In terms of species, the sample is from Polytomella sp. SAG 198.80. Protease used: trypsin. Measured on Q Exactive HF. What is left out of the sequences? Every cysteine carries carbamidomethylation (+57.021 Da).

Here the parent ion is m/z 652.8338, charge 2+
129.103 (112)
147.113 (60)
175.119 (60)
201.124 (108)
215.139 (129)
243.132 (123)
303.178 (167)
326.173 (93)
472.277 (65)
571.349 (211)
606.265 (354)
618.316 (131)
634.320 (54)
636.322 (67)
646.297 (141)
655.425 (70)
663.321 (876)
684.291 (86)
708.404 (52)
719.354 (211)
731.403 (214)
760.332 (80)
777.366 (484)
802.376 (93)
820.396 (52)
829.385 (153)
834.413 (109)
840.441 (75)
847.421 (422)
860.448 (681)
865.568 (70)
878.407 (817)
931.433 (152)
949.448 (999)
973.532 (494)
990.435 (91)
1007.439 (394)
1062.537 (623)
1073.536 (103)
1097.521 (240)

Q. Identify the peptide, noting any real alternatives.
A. ELLATNPNNYR 99%

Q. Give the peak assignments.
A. y1 at 175.119, a2 at 215.139, b2 at 243.132, y5-NH3 at 646.297, y5 at 663.321, y6-NH3 at 760.332, y6 at 777.366, y7 at 878.407, y8-H2O at 931.433, y8 at 949.448, y9 at 1062.537

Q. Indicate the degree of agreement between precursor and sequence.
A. The deviation from the calculated m/z of 652.8333 is +0.8 ppm.